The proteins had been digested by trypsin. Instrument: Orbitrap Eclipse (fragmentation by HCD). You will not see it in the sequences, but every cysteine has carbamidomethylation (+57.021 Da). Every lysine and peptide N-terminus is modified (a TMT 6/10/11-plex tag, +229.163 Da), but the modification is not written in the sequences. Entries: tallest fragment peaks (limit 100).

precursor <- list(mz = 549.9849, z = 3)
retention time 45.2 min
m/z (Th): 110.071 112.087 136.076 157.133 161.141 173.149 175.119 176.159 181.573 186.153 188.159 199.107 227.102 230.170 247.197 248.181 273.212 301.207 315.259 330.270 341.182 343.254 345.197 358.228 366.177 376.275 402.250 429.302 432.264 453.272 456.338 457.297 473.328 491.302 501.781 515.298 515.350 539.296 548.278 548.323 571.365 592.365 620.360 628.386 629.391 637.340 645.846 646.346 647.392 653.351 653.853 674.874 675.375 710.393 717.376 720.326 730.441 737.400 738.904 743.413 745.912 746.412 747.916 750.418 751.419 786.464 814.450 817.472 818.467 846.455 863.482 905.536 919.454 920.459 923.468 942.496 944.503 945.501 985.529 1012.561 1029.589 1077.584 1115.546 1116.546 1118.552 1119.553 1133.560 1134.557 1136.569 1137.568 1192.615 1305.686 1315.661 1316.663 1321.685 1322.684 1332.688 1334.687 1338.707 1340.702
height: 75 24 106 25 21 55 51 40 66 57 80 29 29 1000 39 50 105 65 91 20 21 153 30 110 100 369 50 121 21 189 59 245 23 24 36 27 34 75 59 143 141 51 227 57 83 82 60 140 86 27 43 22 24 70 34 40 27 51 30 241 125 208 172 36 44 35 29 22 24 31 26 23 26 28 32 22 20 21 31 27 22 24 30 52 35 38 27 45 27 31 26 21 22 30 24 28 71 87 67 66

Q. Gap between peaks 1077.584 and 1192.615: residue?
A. The separation is 115.031, consistent with asparagine (N) with deamidation at residue mass 115.027.

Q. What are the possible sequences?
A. LLN[+0.9840]GDASTNRK
Conf.: high
Not ruled out: nothing close

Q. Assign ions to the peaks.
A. 376.275 y1 +K, 905.536 y6, 453.272 y6(2+), 1077.584 y8 +GD, 539.296 y8(2+), 1192.615 y9 +N[+0.9840], 1305.686 y10 +L, 653.351 y10(2+), 343.254 b1 +L, 456.338 b2 +L, 571.365 b3 +N[+0.9840], 628.386 b4 +G, 743.413 b5 +D, 814.450 b6 +A, 515.350 y2-17, 629.391 y3-17, 730.441 y4-17, 817.472 y5-17, 501.781 y7-18(2+), 315.259 a1, 112.087 imm. R-17, 230.170 whole tag